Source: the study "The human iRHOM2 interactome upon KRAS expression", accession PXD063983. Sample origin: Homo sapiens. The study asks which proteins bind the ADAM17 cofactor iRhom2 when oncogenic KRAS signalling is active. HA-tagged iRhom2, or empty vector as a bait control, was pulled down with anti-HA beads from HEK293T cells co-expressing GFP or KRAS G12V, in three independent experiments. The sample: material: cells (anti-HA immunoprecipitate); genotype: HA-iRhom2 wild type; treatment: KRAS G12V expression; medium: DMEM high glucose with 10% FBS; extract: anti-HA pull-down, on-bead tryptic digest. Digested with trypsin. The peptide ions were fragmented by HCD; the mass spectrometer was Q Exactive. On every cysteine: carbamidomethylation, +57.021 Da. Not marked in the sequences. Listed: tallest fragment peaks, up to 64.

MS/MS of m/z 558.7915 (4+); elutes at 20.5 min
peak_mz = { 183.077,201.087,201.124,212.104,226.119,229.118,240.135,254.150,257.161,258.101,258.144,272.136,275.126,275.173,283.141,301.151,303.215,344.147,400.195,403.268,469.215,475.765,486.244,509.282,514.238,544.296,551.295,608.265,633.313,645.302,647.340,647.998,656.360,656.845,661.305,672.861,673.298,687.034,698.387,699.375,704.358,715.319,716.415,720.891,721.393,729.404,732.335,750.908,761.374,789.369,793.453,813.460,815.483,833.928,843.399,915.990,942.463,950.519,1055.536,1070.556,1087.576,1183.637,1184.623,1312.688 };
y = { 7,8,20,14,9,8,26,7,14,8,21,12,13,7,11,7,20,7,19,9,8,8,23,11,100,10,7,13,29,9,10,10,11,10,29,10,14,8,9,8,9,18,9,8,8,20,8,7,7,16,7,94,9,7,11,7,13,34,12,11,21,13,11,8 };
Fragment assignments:
303.215	y2 +KR
716.415	y6
813.460	y7 +P
950.519	y8 +H
475.765	y8^2
1087.576	y9 +H
544.296	y9^2
750.908	y14^2
272.136	b2 +RD
400.195	b3 +Q
514.238	b4 +N
661.305	b5 +F
789.369	b7 +AG
699.375	y6-17
1070.556	y9-17
1183.637	y10-17
715.319	b6-17
633.313	b12-17^2
486.244	a4
761.374	a7
183.077	int AE-18
201.087	int AE
212.104	int PN
240.135	int EK-18
258.144	int EK
275.126	int HH
301.151	int AGAT
Candidate peptides: {"RDQNFAGATAIHHPNVAEKR": "secure"}
Mods: none; Calculated monoisotopic mass: 2231.1308 Da; Cleavages seen: 11 of 19; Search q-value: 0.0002; From protein: Lysyl endopeptidase (Q7M135); Residues: 137-156; Protein's organism: Lysobacter enzymogenes; Precursor neutral mass: 2231.137 Da; Residues the ladder does not order: R1-D2, A8-I11, N15-E18, K19-R20